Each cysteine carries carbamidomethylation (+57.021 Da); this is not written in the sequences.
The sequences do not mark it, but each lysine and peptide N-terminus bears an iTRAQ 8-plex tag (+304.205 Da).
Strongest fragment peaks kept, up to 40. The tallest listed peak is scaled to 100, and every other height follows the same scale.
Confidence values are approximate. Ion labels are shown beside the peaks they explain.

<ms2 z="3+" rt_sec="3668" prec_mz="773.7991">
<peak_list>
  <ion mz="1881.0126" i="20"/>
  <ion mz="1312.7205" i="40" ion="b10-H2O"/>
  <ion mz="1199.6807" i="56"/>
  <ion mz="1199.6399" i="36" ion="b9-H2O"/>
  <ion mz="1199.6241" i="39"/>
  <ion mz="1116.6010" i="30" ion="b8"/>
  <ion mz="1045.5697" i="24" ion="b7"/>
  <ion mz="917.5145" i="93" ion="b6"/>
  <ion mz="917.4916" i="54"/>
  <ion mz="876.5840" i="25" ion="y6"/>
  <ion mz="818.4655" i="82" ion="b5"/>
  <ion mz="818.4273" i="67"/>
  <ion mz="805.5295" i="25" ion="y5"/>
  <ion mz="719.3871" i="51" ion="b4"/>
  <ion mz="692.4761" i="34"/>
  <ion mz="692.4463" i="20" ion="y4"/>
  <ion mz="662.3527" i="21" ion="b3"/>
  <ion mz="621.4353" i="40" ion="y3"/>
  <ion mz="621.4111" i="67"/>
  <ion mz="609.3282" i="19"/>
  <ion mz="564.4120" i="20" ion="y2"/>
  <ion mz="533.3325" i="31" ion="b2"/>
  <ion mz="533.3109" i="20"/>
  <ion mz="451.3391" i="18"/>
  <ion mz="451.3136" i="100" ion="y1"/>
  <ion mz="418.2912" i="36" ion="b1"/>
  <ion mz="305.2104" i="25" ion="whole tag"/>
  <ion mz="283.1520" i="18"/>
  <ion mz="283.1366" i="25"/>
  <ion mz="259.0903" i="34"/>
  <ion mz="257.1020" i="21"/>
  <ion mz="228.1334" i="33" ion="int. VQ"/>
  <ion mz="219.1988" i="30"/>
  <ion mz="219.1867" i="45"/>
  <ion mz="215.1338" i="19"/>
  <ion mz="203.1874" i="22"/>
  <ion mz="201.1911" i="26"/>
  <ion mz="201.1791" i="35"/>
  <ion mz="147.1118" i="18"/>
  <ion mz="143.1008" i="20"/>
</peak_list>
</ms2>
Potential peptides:
  LN(+0.98)EGVVQATLLALAGLK, 99%
Modified residues: deamidation on N2
Chemical formula: C91[13C]14H183N25[15N]2O30
Monoisotopic mass: 2318.4035 Da
Error: -12.1 ppm
Bond coverage: 14 of 16
Measured neutral mass: 2318.375 Da

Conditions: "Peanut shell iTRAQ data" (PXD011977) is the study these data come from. The sample was prepared from Arachis hypogaea. Conditions of this sample: run type: fraction series; material: shell; extract: high-pH reversed-phase peptide fraction; itraq channels: mixed treatment conditions. Digestion enzyme: trypsin. Data were collected on TripleTOF 5600.